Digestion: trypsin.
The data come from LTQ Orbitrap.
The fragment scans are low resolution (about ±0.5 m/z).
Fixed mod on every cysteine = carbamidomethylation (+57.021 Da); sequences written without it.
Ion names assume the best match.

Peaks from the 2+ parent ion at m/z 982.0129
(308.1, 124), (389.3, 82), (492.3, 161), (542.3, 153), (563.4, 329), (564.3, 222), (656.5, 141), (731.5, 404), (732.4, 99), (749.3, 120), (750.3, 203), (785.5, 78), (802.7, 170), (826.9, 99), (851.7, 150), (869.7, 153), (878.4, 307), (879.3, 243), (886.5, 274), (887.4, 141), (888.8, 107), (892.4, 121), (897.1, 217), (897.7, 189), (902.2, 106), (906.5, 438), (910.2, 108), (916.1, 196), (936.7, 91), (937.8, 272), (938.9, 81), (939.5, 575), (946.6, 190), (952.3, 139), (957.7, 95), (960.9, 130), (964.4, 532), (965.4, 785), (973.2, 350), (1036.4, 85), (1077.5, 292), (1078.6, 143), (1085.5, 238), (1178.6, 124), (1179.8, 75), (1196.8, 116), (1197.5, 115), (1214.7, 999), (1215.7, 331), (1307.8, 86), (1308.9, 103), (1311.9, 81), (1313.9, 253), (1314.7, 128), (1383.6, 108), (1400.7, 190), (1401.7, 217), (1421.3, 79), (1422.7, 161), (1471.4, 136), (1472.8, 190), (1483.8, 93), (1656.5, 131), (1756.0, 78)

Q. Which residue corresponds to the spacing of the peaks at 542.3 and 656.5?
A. Difference 114.2, in line with asparagine (N) (residue mass 114.0).

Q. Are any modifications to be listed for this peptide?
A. Yes, the peptide is modified: a heavy SILAC label on K18.

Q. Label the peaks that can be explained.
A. y(4) (542.3); y(5) (656.5); y(6) (785.5); y(7) (886.5); y(8) (957.7); y(9) (1085.5); y(10) (1214.7); y(11) (1313.9); y(12) (1400.7); y(17)^2 (946.6); b(3) (308.1); b(5) (492.3); b(6) (563.4); b(8) (749.3); b(11) (1077.5); b(12) (1178.6); b(13) (1307.8); y(8)-H2O (939.5); b(8)-H2O (731.5); b(9) or y(16)^2 (878.4); prec-H2O^2 (973.2); b(8)-H2O+i (732.4); y(7)+i (887.4); b(11)+i (1078.6); b(12)+i (1179.8); y(10)+i (1215.7); y(11)+i (1314.7)

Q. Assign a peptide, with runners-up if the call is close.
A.
1. AHVLAASVEQATENFLEK[Label:13C(6)] [very strong]